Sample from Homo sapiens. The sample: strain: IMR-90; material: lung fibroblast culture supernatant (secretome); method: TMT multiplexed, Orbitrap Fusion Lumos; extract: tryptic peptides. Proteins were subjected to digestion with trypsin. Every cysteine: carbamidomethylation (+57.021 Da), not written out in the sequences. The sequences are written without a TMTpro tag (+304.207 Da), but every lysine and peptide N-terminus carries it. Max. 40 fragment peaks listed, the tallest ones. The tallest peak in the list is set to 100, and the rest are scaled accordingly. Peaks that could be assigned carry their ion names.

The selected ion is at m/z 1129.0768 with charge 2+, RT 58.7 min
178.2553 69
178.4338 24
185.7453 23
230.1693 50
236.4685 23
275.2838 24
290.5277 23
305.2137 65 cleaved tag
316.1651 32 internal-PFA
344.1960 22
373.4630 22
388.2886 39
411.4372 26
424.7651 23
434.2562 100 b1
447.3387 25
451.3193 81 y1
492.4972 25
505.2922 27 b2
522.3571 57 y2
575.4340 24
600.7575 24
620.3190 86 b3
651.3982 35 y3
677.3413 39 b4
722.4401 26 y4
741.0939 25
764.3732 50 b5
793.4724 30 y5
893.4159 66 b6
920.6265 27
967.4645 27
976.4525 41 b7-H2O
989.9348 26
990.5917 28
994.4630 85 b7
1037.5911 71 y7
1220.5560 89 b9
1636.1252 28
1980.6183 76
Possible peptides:
#1 EADGSETPEPFAAEAK: almost certain, 99%
Modifications: only the fixed ones
Chemical formula: C86[13C]14H155N19[15N]4O35
Theoretical neutral mass: 2256.1407 Da
Mass error: -0.7 ppm
Taxon: Homo sapiens
Precursor neutral mass: 2256.139 Da
Order taken from the database: P8-E9, P10-F11